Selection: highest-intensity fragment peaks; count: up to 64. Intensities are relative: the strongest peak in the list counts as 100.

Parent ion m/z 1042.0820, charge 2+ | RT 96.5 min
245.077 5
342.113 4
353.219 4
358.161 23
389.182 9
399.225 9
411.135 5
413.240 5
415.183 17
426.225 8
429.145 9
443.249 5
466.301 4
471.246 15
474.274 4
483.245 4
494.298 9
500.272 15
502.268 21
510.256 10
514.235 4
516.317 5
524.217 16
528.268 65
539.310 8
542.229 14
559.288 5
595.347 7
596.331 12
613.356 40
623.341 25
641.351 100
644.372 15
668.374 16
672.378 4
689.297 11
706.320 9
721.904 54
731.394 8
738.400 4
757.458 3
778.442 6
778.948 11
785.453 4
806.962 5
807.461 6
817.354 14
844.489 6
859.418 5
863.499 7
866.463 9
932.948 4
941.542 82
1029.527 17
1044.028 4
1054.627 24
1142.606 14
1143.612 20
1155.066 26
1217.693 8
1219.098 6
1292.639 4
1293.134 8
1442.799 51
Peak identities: 245.077 (int(DE)), 358.161 (b3), 389.182 (int(PQY)), 413.240 (int(EIGL)), 415.183 (int(DEIG)), 443.249 (a4), 471.246 (b4), 500.272 (a5), 502.268 (int(LPQY)), 510.256 (b5-H2O), 516.317 (y4), 528.268 (b5), 613.356 (a6), 623.341 (b6-H2O), 641.351 (b6), 644.372 (y5), 721.904 (y12(2+)), 738.400 (b7), 757.458 (y6), 778.442 (y13(2+)), 806.962 (y14(2+)), 807.461 (y14(2+) M+1), 844.489 (y7), 863.499 (y15(2+)), 866.463 (b8), 941.542 (y8), 1029.527 (b9), 1054.627 (y9), 1142.606 (b10), 1217.693 (y10), 1442.799 (y12)
Likeliest peptide: LDEIGLPQYLPSIQDILR, fair, 75% or another sequence or form, speculative, 25%

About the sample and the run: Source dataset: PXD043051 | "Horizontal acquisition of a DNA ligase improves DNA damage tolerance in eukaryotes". The biological source of the sample is Adineta vaga. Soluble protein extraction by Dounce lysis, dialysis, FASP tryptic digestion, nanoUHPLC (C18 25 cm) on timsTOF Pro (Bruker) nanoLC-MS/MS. Proteolysis: trypsin. Acquisition instrument: timsTOF Pro.